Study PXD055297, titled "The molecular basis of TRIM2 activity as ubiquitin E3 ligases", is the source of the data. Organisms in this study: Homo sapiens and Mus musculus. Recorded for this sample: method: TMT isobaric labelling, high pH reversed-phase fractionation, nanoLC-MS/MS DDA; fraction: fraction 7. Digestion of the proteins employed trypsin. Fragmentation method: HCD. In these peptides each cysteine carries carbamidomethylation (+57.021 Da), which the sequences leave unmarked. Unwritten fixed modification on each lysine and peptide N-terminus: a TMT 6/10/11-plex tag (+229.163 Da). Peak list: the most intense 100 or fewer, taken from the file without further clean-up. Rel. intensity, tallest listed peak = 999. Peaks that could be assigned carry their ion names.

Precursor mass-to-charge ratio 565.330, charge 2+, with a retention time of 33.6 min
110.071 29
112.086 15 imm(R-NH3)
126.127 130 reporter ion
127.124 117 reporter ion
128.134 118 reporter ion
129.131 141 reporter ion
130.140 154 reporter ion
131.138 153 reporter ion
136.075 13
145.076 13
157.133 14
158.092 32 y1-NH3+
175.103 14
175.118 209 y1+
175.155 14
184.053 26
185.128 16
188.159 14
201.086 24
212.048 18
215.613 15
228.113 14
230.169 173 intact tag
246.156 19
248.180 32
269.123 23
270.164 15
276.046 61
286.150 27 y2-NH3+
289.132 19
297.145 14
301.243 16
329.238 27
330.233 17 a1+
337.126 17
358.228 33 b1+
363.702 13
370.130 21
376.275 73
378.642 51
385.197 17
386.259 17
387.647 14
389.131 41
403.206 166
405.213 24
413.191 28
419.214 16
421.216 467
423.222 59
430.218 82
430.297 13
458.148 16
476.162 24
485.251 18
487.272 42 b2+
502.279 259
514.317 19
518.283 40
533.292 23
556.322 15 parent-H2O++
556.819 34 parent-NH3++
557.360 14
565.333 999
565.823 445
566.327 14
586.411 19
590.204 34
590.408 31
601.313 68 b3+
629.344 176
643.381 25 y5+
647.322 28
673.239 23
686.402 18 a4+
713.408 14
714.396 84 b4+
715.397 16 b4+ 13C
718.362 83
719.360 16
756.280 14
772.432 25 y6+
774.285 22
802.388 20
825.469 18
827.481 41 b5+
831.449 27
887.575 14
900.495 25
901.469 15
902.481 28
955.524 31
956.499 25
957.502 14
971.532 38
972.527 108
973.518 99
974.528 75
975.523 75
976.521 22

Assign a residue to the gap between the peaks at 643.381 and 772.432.
The interval measures 129.051 and matches glutamate (E), residue mass 129.043.

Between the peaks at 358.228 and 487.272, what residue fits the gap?
gap=129.044; residue=glutamate (E); residue mass=129.043

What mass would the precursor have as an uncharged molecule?
First m/z − 1.00728, then × 2: 1128.645 Da.

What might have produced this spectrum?
QENLLQR
Confidence: 95%
Runners-up: none
Further peaks fit a co-eluting peptide: VGQDPVMR, 2+, precursor 565.81. Ions: 386.259 b2+; 502.279 y4+; 514.317 b3+; 629.344 b4+; 802.388 y7+; 825.469 b6+; 956.499 b7+